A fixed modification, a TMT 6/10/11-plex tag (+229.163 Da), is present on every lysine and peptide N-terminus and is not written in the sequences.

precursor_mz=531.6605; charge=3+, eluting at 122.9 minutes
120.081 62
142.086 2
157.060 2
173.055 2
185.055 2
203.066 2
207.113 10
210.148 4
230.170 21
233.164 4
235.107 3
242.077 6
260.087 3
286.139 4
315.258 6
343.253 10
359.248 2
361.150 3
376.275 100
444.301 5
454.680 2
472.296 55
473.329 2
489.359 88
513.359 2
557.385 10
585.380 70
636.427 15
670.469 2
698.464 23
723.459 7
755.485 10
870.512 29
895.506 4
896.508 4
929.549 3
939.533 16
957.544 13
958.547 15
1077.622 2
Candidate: LEILGDSFLK (secure, 99%)
Mods: only the fixed ones; Elemental formula: C69[13C]8H127N13[15N]2O20; Calculated monoisotopic mass: 1591.9591 Da; Precursor error: +0.4 ppm; Matched intensity: 96%; Bonds covered: 9 of 9; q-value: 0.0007; Observed mass: 1591.960 Da; Order not shown by the fragments: none
Marked peaks: y1 at 376.28 | y2 at 489.36 | y3 at 636.43 | y4 at 723.46 | y6 at 895.51 | b1 at 343.25 | b2 at 472.30 | b3 at 585.38 | b4 at 698.46 | b5 at 755.49 | b6 at 870.51 | b7 at 957.54 | y1-NH3 at 359.25 | b7-H2O at 939.53 | a1 at 315.26 | a2 at 444.30 | a3 at 557.39 | a4 at 670.47 | a7 at 929.55 | int. GD at 173.06 | int. DS-H2O at 185.06 | int. DS at 203.07 | int. SF-CO at 207.11 | int. SF at 235.11 | int. GDS-H2O at 242.08 | int. GDS at 260.09 | int. LGD at 286.14 | imm F at 120.08 | cleaved tag at 230.17 | y6 13C at 896.51 | b7 13C at 958.55

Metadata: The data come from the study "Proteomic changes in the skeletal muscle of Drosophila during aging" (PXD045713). Source organism: Drosophila melanogaster. Sample conditions: run type: fraction series; strain: w1118; material: thorax (skeletal muscle), male; mixed conditions: age 1 week and 8 weeks; fraction: 7. Digestion: trypsin. Acquired on Orbitrap Fusion with HCD.